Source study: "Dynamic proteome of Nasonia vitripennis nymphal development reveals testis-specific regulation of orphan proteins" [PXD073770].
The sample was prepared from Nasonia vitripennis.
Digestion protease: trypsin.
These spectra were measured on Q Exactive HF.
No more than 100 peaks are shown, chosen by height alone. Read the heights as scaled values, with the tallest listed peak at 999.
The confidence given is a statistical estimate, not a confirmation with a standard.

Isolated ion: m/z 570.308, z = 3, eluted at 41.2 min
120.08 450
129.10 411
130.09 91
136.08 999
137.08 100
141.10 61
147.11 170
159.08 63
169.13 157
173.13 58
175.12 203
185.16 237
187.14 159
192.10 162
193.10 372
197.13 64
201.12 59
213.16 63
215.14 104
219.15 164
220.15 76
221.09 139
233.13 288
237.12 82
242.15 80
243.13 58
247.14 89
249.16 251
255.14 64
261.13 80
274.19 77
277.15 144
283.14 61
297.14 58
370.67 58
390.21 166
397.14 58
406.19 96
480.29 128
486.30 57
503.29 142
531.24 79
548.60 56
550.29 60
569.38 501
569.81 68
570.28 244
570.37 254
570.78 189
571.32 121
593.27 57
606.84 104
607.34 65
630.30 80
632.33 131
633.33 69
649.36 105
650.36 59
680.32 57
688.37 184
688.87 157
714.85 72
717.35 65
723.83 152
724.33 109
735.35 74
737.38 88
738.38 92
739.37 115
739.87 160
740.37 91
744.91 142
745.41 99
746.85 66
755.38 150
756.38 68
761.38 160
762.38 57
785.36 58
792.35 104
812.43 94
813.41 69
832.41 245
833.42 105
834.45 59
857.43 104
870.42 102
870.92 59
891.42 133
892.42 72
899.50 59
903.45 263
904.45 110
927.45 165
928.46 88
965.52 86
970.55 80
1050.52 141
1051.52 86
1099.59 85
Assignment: GYIYIEAYKQPHVK
Estimated probability: 99%
Formula: C82H121N19O21
Monoisotopic mass: 1707.8984 Da
Cleavages seen: 8 of 13
Neutral mass: 1707.902 Da
Order taken from the database: G1-Y2, Y8-Q10, P11-V13
Peak labels: 136.08 imm. Y | 129.10 y1-H2O | 193.10 a2 | 688.37 y11++ | 147.11 y1 | 688.87 y11++ M+1 | 744.91 y12++ | 221.09 b2 | 480.29 y4 | 739.37 b6 | 606.84 y10++ | 137.08 imm. Y M+1 | 745.41 y12++ M+1 | 130.09 y1-NH3 | 740.37 b6 M+1 | 1099.59 y9 | 970.55 y8 | 607.34 y10++ M+1 | 550.29 y9++ | 899.50 y7
Likely co-fragmented peptide: M[Oxidation]LSDGHFAAEEISQR (3+, m/z 569.60): 175.12 y1 | 261.13 b2 | 390.21 y3 | 503.29 y4 | 632.33 y5 | 761.38 y6 | 832.41 y7 | 903.45 y8 | 1050.52 y9